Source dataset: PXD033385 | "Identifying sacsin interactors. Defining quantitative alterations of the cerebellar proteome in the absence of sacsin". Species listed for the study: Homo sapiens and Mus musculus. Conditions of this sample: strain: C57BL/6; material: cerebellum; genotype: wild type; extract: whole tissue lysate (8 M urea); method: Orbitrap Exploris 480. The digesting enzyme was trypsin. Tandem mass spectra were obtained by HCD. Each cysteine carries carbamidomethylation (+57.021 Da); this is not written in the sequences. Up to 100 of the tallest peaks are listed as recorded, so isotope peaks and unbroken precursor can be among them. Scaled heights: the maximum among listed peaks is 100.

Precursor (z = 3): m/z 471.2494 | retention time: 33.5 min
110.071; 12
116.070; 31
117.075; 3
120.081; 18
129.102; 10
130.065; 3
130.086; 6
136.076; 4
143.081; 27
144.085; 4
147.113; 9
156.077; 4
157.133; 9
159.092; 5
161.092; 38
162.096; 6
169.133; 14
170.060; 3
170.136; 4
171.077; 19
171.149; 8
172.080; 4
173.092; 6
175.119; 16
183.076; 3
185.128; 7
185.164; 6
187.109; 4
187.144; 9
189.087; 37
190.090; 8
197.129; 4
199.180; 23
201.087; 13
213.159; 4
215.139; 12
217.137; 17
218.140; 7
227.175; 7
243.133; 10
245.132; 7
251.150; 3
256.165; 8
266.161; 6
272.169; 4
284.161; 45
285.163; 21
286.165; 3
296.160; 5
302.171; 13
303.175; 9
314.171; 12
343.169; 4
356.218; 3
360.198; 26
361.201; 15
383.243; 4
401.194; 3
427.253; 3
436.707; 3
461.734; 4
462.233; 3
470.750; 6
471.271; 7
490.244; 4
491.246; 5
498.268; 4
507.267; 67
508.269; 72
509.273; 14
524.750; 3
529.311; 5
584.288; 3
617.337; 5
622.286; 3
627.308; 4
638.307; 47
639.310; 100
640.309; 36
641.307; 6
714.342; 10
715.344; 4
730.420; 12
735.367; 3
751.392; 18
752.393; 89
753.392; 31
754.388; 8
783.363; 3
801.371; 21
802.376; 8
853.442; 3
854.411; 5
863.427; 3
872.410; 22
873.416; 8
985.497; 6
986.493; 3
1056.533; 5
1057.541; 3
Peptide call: ILEALASSEDVHK
How sure: 0.90
Mods: none; Monoisotopic mass: 1410.7355 Da; Intensity explained: 15%; Cleavages seen: 10 of 12; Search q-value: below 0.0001; Organism: Mus musculus; Neutral mass: 1410.726 Da; Order not shown by the fragments: V11-H12
Ions assigned:
110.07  imm(H)
129.10  y1-H2O+
130.09  y1-NH3+
147.11  y1+
199.18  a2+
227.18  b2+
266.16  y2-H2O+
356.22  b3+
383.24  y3+
401.19  y7++
427.25  b4+
436.71  y8++
498.27  y4+
584.29  y11-H2O++
627.31  y5+
714.34  y6+
715.34  y6+ isotope
783.36  y7-H2O+
801.37  y7+
802.38  y7+ isotope
854.41  y8-H2O+
872.41  y8+
873.42  y8+ isotope
985.50  y9+
986.49  y9+ isotope
1056.53  y10+
1057.54  y10+ isotope